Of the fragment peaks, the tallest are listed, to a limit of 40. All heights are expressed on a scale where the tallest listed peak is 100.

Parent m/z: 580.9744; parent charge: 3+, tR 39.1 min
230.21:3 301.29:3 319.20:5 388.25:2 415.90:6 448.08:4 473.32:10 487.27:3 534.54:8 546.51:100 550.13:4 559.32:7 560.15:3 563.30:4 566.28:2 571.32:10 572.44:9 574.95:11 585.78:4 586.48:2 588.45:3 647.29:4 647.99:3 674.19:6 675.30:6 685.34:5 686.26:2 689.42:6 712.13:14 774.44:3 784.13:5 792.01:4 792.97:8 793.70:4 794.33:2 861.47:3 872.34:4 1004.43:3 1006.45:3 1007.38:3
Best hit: [TMT6plex]-LVENPERPEESGR
Probability: 0.99
PTMs: a TMT 6/10/11-plex tag on the N-terminus; Molecular formula: C70[13C]4H122N21[15N]O26; Theoretical neutral mass: 1739.9005 Da; Precursor mass error: +0.5 ppm; Share of listed intensity explained: 29%; Backbone bonds with an ion: 7 of 12; Source protein: AN1-type zinc finger protein 3 (Zfand3, Q497H0); Protein positions: 136-148; Neutral mass: 1739.901 Da
Fragment assignments:
230.21 3 unknown
301.29 3 unknown
319.20 5 y3
388.25 2 unknown
415.90 6 y7(2+)
448.08 4 y4
473.32 10 unknown
487.27 3 unknown
534.54 8 b7(2+)
546.51 100 unknown
550.13 4 unknown
559.32 7 unknown
560.15 3 unknown
563.30 4 unknown
566.28 2 unknown
571.32 10 b3
572.44 9 unknown
574.95 11 parent-H2O(3+)
585.78 4 y10(2+)
586.48 2 unknown
588.45 3 unknown
647.29 4 b9(2+)
647.99 3 unknown
674.19 6 y6
675.30 6 unknown
685.34 5 b4
686.26 2 b4 13C
689.42 6 unknown
712.13 14 b10(2+)
774.44 3 unknown
784.13 5 b12(2+)
792.01 4 unknown
792.97 8 unknown
793.70 4 unknown
794.33 2 unknown
861.47 3 unknown
872.34 4 unknown
1004.43 3 unknown
1006.45 3 unknown
1007.38 3 unknown

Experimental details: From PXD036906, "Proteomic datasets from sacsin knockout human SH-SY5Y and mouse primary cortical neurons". The sample analysed here came from Mus musculus. The peptides come from proteins digested with trypsin. For these spectra the fragmentation method was CID. Fragment masses are of low resolution, good to about 0.5 m/z.